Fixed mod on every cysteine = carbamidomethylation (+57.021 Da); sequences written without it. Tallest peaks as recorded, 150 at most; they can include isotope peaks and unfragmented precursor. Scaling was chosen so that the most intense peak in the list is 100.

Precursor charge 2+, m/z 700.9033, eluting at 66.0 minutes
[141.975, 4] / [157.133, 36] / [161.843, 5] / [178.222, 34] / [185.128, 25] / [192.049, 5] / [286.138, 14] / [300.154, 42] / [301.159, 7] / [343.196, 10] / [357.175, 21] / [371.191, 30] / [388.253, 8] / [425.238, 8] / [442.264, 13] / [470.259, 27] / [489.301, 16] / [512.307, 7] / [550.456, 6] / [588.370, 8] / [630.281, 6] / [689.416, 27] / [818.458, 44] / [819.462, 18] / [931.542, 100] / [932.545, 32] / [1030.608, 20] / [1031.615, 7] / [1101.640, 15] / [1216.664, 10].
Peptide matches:
- ALDAVIE[+14.0157]SVTGALK (35%)
Ion assignments:
- a2, 157.133
- b2, 185.128
- internal-DAV, 286.138
- b3, 300.154
- b3 13C, 301.159
- a4, 343.196
- b4, 371.191
- y4, 388.253
- a5, 442.264
- b5, 470.259
- y5, 489.301
- y6, 588.370
- y8, 818.458
- y8 13C, 819.462
- y9, 931.542
- y9 13C, 932.545
- y10, 1030.608
- y10 13C, 1031.615
- y11, 1101.640
- y12, 1216.664

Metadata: The proteins had been digested by trypsin. Fragmentation by HCD; spectra measured on Orbitrap Fusion Lumos.